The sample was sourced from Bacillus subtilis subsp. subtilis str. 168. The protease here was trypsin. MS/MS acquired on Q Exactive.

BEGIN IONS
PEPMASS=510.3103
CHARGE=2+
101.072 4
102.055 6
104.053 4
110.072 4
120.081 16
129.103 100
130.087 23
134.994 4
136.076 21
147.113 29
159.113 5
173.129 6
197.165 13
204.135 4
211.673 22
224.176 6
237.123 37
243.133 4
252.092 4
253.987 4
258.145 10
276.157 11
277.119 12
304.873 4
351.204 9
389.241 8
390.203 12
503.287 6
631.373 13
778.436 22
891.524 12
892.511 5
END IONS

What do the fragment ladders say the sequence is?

Precursor m/z 510.3103, charge 2+, neutral mass 1018.606 Da.

y ions, from the C-terminus, starting at water plus a proton (19.018):
y1 147.113: +128.095 = K
y2 276.157: +129.044 = E
y3 389.241: +113.084 = L/I
y ion 778.436: +389.195 = a gap (residues unknown)
y ion 891.524: +113.088 = L/I
Remaining mass between the last y ion and MH+: 128.09 = K

The steps fix KL<389.195>LEK, where a mass stands for residues that they leave open. Read L as L or I.

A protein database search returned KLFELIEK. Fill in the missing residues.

389.195 = FEL (calculated 389.195)
Whole peptide: calculated 1018.606 Da, measured 1018.606.

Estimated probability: 99%
Ions assigned: [(147.113, "y1"), (276.157, "y2"), (389.241, "y3"), (778.436, "y6"), (891.524, "y7"), (129.103, "y1-H2O"), (130.087, "y1-NH3"), (258.145, "y2-H2O"), (224.176, "b2-H2O"), (390.203, "int(LFE)"), (503.287, "int(LFEL)"), (102.055, "imm E"), (120.081, "imm F")]